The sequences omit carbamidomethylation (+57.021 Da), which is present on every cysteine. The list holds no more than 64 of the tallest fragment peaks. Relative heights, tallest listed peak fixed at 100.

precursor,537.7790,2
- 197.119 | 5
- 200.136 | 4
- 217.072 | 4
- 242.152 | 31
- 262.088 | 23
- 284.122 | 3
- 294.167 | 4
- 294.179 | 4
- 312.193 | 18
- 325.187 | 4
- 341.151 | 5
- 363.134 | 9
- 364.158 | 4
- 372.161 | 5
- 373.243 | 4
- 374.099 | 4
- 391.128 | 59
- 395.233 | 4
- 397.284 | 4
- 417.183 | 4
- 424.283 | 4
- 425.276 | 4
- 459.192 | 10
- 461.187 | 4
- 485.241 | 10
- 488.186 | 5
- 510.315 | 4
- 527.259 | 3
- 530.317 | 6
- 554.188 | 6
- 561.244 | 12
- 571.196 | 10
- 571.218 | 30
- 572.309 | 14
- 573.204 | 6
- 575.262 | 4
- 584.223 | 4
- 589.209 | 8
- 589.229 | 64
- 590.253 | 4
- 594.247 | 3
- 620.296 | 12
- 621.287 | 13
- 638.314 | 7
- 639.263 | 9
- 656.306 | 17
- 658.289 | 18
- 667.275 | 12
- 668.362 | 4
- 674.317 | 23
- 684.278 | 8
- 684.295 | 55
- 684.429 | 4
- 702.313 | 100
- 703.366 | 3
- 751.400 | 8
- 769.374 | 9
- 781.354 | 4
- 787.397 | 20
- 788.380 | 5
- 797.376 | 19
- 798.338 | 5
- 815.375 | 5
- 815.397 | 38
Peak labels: 242.152: y2-H2O+ | 262.088: b2+ | 294.179: int PTL-H2O | 312.193: int PTL | 363.134: a3+ | 373.243: y3+ | 374.099: b3-NH3+ | 391.128: b3+ | 425.276: int PTLL | 488.186: b4+ | 571.218: b5-H2O+ | 589.229: b5+ | 638.314: b6-CH4SO+ | 674.317: a6+ | 684.429: y6+ | 702.313: b6+ | 751.400: b7-CH4SO+ | 787.397: a7+ | 815.397: b7+
Best candidate: M[Oxidation]NEPTLLQL, confident
Mass error: +0.7 ppm
Explained intensity: 56%
Bond coverage: 6 of 8
Neutral mass: 1073.543 Da
Order taken from the database: M1-N2, Q8-L9

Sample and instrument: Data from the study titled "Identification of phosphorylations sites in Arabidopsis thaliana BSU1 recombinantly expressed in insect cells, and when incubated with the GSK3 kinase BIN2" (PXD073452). Taxonomy: Arabidopsis thaliana. The study maps in vitro phosphorylation sites of the Arabidopsis phosphatase BSU1 (Kelch domain, phosphatase domain and full-length protein) expressed in baculovirus-infected insect cells. The proteins were analysed alone (control) or after incubation with the GSK3 kinase BIN2 expressed in E. coli, with ATP and MgCl2. Digestion: chymotrypsin.